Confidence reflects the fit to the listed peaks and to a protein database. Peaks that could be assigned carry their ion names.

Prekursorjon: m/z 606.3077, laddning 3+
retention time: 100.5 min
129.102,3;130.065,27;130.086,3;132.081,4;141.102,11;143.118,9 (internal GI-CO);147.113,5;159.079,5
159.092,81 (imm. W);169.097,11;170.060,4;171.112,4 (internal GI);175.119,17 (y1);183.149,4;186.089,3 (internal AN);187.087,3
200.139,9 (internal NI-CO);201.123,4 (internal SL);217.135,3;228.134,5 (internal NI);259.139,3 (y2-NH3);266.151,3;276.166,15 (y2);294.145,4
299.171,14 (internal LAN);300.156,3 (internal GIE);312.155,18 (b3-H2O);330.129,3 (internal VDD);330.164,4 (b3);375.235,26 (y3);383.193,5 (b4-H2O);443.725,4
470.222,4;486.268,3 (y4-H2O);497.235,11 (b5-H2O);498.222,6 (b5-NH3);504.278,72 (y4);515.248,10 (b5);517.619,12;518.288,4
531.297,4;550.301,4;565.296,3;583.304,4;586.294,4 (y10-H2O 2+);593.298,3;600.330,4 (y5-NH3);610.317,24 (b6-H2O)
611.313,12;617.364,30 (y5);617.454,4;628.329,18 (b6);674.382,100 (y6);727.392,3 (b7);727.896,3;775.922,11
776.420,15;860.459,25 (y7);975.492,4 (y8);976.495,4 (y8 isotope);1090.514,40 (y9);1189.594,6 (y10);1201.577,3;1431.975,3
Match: ESLANIVDDWGIEVTR
Estimated probability: 99%
Molecular formula: C79H125N21O28
Calculated monoisotopic mass: 1815.9003 Da
Error: +0.5 ppm
Bonds covered: 12 of 15
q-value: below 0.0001
Protein match: SPFH domain, Band 7 family protein (Pden_0057, A1AY30)
Taxon: Paracoccus denitrificans
Observed mass: 1815.901 Da
Order not shown by the fragments: E1-L3, A4-N5

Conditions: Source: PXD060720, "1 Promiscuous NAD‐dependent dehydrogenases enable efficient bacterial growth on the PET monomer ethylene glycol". In terms of species, the sample is from Paracoccus denitrificans SD1. The proteins had been digested by trypsin. The instrument in this experiment was Orbitrap Exploris 480; ions were fragmented by HCD.